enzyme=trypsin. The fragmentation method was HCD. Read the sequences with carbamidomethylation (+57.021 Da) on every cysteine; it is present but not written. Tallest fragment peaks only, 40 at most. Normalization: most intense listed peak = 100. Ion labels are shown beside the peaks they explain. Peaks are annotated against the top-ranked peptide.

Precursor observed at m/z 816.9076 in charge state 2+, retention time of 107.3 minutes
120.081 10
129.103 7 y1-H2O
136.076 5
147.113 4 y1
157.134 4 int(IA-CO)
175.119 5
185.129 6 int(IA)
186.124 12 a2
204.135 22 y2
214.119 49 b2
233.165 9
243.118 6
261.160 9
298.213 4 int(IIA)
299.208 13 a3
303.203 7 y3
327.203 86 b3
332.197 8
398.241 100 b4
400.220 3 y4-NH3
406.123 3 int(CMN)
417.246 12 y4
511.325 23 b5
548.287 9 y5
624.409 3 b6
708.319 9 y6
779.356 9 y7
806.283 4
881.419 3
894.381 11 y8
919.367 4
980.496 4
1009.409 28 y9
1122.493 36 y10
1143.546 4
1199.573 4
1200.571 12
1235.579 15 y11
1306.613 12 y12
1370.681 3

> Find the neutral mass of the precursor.
The m/z less the proton mass (1.00728), all multiplied by 2, is 1631.801 Da.

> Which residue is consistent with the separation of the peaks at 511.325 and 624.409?
Peak-to-peak difference 113.084; matches leucine or isoleucine (L/I), residue mass 113.084.

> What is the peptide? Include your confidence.
(+43.01)-GIIAILDDACMNVGK [almost certain, 99%]

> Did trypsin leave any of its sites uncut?
Missed sites: 0.

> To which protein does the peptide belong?
Unconventional myosin-Id (MYO1D, O94832), residues 451 to 465.

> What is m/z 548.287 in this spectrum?
The annotation at m/z 548.287 is y5, which stands for the last 5 residues (MNVGK), charge 1+.